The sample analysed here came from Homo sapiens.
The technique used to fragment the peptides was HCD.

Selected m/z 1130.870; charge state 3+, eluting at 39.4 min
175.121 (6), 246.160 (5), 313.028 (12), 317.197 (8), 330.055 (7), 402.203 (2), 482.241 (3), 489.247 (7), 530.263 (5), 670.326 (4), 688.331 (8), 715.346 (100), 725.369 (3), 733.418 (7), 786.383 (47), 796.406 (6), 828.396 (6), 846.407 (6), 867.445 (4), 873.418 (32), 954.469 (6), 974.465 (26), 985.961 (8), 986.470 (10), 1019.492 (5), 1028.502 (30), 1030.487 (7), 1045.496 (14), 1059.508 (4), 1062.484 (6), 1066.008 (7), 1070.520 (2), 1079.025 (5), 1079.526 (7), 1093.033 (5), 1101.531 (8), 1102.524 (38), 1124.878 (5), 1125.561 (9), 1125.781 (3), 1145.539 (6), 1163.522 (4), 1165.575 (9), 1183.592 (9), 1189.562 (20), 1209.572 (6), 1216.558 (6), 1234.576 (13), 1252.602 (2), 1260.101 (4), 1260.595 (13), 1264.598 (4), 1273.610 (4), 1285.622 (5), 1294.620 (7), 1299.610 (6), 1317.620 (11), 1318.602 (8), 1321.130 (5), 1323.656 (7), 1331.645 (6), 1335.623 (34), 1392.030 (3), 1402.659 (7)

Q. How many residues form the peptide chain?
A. Length: 40 residues.

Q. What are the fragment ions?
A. 175.121 y1; 246.160 y2; 317.197 y3; 489.247 y5; 715.346 y7; 786.383 y8; 873.418 y9; 974.465 y10; 1045.496 y11; 1102.524 y12; 1189.562 y13; 1260.595 y14; 1331.645 y15; 1028.502 y25^2; 1079.025 y26^2; 402.203 b5; 530.263 b6; 688.331 b8; 846.407 b10; 1062.484 b12; 1163.522 b13; 1234.576 b14; 1335.623 b15; 1019.492 y25-H2O^2; 1070.520 y26-NH3^2; 1264.598 y30-NH3^2; 1299.610 y31-H2O^2; 670.326 b8-H2O; 828.396 b10-H2O; 1216.558 b14-H2O; 1317.620 b15-H2O; 1318.602 b15-NH3; 1124.878 precursor-H2O^3; 1079.526 y26^2 iso1

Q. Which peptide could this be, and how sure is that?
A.
  STAAAQSASATDTATPGAAGGATAAAASGATSAPEGDAAR | 99%

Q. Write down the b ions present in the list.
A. b5, b6, b8, b10, b12, b13, b14 and b15.